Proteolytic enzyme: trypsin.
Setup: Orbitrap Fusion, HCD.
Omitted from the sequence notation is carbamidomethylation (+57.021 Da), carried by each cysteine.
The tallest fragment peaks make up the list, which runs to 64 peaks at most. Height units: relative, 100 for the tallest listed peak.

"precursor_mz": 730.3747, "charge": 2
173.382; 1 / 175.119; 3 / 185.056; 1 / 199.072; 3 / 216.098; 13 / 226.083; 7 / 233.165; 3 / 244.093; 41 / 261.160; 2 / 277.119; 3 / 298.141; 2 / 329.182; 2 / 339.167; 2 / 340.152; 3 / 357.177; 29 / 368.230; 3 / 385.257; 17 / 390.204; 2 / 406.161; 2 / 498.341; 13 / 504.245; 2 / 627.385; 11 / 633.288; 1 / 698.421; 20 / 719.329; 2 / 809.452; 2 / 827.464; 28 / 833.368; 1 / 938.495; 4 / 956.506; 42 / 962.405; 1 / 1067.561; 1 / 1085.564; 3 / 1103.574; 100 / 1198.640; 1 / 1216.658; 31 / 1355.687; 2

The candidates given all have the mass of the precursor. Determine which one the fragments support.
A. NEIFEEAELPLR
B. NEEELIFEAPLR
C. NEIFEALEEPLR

Option A. Matches (b and y ions) = 15 for A, 4 for B and 10 for C.

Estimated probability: 99%
Matched peaks: y1 at 175.119; y3 at 385.257; y4 at 498.341; y5 at 627.385; y6 at 698.421; y7 at 827.464; y8 at 956.506; y9 at 1103.574; y10 at 1216.658; b2 at 244.093; b3 at 357.177; b4 at 504.245; b5 at 633.288; b7 at 833.368; b8 at 962.405; y3-NH3 at 368.230; y7-H2O at 809.452; y8-H2O at 938.495; y9-H2O at 1085.564; y10-H2O at 1198.640; b2-H2O at 226.083; b3-H2O at 339.167; b3-NH3 at 340.152; a2 at 216.098; a3 at 329.182; int IF-CO at 233.165; int IF at 261.160; int FE at 277.119; int EIF at 390.204; int FEE at 406.161